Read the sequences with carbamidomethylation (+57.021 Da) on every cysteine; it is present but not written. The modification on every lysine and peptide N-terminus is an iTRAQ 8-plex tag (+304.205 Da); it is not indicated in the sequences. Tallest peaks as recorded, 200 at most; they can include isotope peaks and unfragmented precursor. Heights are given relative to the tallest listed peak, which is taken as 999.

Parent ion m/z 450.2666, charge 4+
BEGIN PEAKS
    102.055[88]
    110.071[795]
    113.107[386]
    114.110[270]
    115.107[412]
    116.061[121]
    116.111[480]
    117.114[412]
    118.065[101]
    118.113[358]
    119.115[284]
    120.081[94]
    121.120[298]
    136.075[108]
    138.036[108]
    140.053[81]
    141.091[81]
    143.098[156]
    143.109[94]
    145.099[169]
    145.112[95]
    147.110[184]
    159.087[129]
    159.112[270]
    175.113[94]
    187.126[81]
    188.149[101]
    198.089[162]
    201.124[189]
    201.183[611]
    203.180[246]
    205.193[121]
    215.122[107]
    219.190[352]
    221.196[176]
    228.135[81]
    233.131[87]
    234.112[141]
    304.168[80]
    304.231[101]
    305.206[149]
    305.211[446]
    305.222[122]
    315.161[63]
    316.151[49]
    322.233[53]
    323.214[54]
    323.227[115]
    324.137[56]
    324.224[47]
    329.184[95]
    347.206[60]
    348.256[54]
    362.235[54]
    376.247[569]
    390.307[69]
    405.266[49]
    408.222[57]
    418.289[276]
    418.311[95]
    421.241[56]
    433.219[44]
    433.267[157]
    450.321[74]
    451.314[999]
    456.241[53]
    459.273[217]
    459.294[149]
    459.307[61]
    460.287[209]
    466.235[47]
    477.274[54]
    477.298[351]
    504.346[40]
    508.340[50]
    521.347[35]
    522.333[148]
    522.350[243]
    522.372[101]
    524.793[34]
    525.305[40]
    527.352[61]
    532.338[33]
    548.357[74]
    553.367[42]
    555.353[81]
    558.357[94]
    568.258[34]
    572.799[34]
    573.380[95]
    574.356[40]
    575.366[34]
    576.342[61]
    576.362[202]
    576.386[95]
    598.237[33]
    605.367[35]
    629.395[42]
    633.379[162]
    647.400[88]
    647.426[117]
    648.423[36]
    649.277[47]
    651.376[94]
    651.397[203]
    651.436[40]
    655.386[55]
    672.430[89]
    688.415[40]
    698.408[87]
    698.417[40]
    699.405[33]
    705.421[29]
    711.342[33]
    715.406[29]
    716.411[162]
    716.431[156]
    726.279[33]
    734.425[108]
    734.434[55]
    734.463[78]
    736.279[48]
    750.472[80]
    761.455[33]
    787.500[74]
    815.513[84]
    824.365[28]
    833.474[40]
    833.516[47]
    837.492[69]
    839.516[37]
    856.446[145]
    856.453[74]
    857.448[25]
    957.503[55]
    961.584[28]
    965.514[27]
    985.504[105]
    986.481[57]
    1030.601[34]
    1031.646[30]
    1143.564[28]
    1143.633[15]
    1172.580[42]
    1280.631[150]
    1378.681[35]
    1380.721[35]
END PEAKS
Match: ATVASVQSVEAK, probability 0.99
Mods: only the fixed ones; Molecular formula: C64[13C]14H136N20[15N]2O25; Theoretical neutral mass: 1797.0457 Da; Mass error: -4.7 ppm; Intensity explained: 34%; Backbone bonds with an ion: 10 of 11; Measured neutral mass: 1797.037 Da; Stretches of unproven order: A11-K12
Marked peaks: 522.350 y2, 651.397 y3, 750.472 y4, 837.492 y5, 576.342 y8 2+, 376.247 b1, 477.298 b2, 576.362 b3, 647.400 b4, 734.434 b5, 833.516 b6, 504.346 y2-H2O, 633.379 y3-H2O, 459.294 b2-H2O, 558.357 b3-H2O, 629.395 b4-H2O, 716.431 b5-H2O, 1030.601 b8-H2O, 348.256 a1, 316.151 int SVE, 102.055 Imm-E, 305.211 whole tag, 113.107 tag reporter, 114.110 tag reporter, 115.107 tag reporter, 116.111 tag reporter, 117.114 tag reporter, 118.113 tag reporter, 119.115 tag reporter, 121.120 tag reporter

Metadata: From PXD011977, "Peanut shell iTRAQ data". Organism(s): Arachis hypogaea. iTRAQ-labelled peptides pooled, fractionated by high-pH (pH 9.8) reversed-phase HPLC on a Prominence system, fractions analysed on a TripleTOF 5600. Sample details: run type: fraction series; material: shell; extract: high-pH reversed-phase peptide fraction; itraq channels: mixed treatment conditions. Peptides were produced with trypsin as the protease. Instrument = TripleTOF 5600.